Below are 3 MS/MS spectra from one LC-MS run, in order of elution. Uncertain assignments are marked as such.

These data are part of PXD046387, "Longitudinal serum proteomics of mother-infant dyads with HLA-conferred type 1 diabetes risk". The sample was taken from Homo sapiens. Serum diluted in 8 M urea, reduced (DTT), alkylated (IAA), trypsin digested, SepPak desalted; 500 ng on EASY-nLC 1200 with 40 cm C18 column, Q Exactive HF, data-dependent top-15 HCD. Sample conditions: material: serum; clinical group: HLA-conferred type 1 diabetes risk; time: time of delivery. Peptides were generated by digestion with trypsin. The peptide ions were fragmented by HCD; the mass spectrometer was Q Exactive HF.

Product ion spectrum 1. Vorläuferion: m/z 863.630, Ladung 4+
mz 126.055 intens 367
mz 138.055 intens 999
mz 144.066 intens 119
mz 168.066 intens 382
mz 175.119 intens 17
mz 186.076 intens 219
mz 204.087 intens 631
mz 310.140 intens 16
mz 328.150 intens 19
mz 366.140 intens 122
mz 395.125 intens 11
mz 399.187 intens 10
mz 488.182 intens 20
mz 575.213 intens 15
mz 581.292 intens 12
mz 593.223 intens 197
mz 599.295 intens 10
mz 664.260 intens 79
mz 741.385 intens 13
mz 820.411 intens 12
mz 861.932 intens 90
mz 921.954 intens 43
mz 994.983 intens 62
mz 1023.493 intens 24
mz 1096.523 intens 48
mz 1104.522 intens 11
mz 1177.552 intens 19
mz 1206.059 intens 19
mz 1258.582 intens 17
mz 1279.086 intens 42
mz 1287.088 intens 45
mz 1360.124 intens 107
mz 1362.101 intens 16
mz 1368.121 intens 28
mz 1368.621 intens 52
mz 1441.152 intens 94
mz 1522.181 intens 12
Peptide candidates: unknown

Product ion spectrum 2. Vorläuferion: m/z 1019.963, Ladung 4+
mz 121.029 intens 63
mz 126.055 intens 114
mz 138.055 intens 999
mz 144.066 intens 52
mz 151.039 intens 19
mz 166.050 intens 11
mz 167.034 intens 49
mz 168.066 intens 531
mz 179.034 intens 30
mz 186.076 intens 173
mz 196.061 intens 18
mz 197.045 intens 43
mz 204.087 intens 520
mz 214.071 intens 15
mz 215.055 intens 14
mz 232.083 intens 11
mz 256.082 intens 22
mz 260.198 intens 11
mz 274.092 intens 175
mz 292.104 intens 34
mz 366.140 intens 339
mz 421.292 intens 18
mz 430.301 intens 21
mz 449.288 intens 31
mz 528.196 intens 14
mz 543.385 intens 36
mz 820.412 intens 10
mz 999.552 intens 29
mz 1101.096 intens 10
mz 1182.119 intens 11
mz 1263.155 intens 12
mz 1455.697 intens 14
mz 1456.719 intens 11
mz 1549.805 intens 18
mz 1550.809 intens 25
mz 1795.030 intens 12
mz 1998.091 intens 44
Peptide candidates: {"VVLHPNYSQVDIGLIK carrying about 2280 Da of N-glycan of unsettled composition, taking the precursor as the M+2 isotope peak": "fairly confident, 90%"}
Ion assignments:
m/z 260.198: y2
m/z 430.301: y4
m/z 543.385: y5
m/z 449.288: b4
m/z 421.292: a4
m/z 138.055: oxonium HexNAc fragment
m/z 144.066: oxonium HexNAc fragment
m/z 168.066: oxonium HexNAc-2H2O
m/z 186.076: oxonium HexNAc-H2O
m/z 204.087: oxonium HexNAc
m/z 366.140: oxonium HexHexNAc
m/z 528.196: oxonium Hex2HexNAc
m/z 999.552: Y1^2+
m/z 1101.096: Y2^2+
m/z 1182.119: Y3^2+
m/z 1263.155: Y4^2+
m/z 1795.030: Y0
m/z 1998.091: Y1

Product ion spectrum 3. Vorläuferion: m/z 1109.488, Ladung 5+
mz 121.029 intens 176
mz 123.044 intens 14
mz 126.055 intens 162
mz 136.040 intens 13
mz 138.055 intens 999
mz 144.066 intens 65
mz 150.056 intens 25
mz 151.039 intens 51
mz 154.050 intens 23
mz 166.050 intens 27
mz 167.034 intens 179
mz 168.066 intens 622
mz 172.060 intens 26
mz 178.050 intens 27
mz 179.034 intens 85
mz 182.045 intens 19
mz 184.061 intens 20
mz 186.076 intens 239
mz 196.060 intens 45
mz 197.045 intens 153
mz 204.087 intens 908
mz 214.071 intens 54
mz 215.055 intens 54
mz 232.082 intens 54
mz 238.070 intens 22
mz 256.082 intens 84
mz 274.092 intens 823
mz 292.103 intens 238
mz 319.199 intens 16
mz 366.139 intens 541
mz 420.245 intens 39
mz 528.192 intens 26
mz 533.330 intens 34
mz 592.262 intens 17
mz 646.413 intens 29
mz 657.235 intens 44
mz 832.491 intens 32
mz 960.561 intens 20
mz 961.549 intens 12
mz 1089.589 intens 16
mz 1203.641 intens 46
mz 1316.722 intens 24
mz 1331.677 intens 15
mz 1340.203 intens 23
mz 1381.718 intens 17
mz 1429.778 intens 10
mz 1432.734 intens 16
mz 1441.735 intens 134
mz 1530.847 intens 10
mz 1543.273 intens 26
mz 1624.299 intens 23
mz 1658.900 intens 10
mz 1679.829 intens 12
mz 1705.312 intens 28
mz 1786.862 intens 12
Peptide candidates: {"MVSHHNLTTGATLINEQWLLTTAK plus an N-glycan near 2864 Da; its composition is open": "fairly confident, 90%"}
Ion assignments:
m/z 319.199: y3
m/z 420.245: y4
m/z 533.330: y5
m/z 646.413: y6
m/z 832.491: y7
m/z 960.561: y8
m/z 1089.589: y9
m/z 1203.641: y10
m/z 1316.722: y11
m/z 1429.778: y12
m/z 1530.847: y13
m/z 1658.900: y15
m/z 592.262: b5
m/z 138.055: oxonium HexNAc fragment
m/z 144.066: oxonium HexNAc fragment
m/z 168.066: oxonium HexNAc-2H2O
m/z 186.076: oxonium HexNAc-H2O
m/z 204.087: oxonium HexNAc
m/z 366.139: oxonium HexHexNAc
m/z 528.192: oxonium Hex2HexNAc
m/z 1340.203: Y0^2+
m/z 1441.735: Y1^2+
m/z 1543.273: Y2^2+
m/z 1624.299: Y3^2+
m/z 1705.312: Y4^2+